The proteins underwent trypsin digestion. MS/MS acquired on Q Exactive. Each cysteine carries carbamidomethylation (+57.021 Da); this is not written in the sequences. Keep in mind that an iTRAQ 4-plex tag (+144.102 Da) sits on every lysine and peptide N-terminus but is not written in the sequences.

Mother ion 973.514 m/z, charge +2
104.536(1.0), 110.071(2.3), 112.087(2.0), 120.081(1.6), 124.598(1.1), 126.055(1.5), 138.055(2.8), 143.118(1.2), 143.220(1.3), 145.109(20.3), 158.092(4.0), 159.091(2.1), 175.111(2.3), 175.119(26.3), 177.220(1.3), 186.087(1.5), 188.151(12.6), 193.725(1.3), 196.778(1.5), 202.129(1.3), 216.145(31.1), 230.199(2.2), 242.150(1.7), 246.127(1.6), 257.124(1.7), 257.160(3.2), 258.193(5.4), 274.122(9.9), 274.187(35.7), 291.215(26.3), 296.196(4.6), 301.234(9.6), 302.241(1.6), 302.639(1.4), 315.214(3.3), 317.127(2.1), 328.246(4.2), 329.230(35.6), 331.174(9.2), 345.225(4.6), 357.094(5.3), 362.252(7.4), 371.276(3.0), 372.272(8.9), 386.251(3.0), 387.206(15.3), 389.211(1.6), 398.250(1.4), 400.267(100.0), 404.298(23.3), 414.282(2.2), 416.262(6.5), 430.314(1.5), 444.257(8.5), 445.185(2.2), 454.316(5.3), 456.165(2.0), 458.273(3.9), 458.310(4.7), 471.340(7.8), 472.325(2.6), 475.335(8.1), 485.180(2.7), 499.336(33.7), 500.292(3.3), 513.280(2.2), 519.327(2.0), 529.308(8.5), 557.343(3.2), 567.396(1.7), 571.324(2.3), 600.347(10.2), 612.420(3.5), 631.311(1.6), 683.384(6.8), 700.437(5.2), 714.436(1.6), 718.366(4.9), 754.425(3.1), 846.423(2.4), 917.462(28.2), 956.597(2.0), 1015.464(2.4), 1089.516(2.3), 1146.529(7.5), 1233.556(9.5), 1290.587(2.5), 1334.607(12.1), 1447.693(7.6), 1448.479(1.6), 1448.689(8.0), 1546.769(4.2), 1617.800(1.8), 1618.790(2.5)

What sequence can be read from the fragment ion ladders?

The precursor is at m/z 973.514, its charge is 2+, and its neutral mass is 1945.013 Da.

y ions read from the C-terminal end; the starting point is water plus a proton (19.018):
y1 175.119: +156.101 = R
y2 274.187: +99.068 = V
y3 345.225: +71.038 = A
y4 416.262: +71.037 = A
y? 718.366: +302.104 = unidentified residues
y? 846.423: +128.057 = Q
y? 917.462: +71.039 = A
y? 1089.516: +172.054 = a gap that fits D + G (order open)
y? 1146.529: +57.013 = G
y? 1233.556: +87.027 = S
y? 1334.607: +101.051 = T
y? 1447.693: +113.086 = L/I
y? 1546.769: +99.076 = V
y? 1617.800: +71.031 = A
Last y -> MH+ (whole peptide): 328.22 = a gap that fits A + L/I, after taking off the terminal +144.10 (order open)

Here is the b series, read from the N-terminus and starting from a proton (1.007):
b1 216.145: +215.138 = A with the terminal +144.10
b2 329.230: +113.085 = L/I
b3 400.267: +71.037 = A
b4 499.336: +99.069 = V
b5 612.420: +113.084 = L/I

Partial sequence: ALAVLTSG[172.054]AQ[302.104]AAVR. Read L as L or I.

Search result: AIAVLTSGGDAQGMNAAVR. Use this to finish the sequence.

172.054 Da is GD, whose residues add up to 172.048.
302.104 Da is GMN, whose residues add up to 302.105.
Total: 1945.017 Da calculated, 1945.013 Da from the precursor.

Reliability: 99%
Ion assignments:
- immonium R-NH3, 112.087
- tag ion, 145.109
- y1-NH3, 158.092
- y1, 175.119
- int QG, 186.087
- a1, 188.151
- b1, 216.145
- int AAV, 242.150
- int AQG, 257.124
- y2-NH3, 257.160
- y2, 274.187
- a2, 301.234
- int QGM, 317.127
- b2, 329.230
- y3, 345.225
- a3, 372.272
- y4-H2O, 398.250
- b3, 400.267
- y4, 416.262
- a4, 471.340
- b4, 499.336
- y5-NH3, 513.280
- b5, 612.420
- y7, 718.366
- y8, 846.423
- y9, 917.462
- y10-NH3, 1015.464
- y11, 1089.516
- y12, 1146.529
- y13, 1233.556
- y14, 1334.607
- y15, 1447.693
- y15 iso1, 1448.689
- y16, 1546.769
- y17, 1617.800
- y17 iso1, 1618.790